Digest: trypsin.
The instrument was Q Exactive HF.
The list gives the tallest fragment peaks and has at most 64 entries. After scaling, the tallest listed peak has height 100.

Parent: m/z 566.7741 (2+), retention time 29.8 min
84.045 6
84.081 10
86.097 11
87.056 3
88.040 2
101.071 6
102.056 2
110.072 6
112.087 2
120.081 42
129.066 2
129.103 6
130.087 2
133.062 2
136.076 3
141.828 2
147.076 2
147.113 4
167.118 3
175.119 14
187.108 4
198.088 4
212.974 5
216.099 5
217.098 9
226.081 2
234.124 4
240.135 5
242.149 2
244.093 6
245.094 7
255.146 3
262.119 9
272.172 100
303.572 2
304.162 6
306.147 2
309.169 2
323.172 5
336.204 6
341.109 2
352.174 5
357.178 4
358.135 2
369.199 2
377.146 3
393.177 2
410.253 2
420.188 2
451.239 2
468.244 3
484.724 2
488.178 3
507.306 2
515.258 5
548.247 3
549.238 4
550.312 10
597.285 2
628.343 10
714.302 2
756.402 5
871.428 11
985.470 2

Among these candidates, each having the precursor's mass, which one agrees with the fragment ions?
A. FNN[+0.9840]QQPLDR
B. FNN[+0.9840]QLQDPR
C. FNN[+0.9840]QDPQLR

Answer: B, FNN[+0.9840]QLQDPR.

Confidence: 99%
Peak identities: 84.045 = imm. Q-NH3; 86.097 = imm. L/I; 87.056 = imm. N; 88.040 = imm. D; 101.071 = imm. Q; 112.087 = imm. R-NH3; 120.081 = imm. F; 175.119 = y1; 216.099 = N[+0.9840]Q-CO internal; 234.124 = a2; 242.149 = QL internal; 244.093 = N[+0.9840]Q internal; 245.094 = b2-NH3; 255.146 = y2-NH3; 262.119 = b2; 272.172 = y2; 357.178 = N[+0.9840]QL internal; 358.135 = NN[+0.9840]Q internal; 377.146 = b3; 484.724 = y8-NH3++; 488.178 = b4-NH3; 515.258 = y4; 628.343 = y5; 756.402 = y6; 871.428 = y7; 985.470 = y8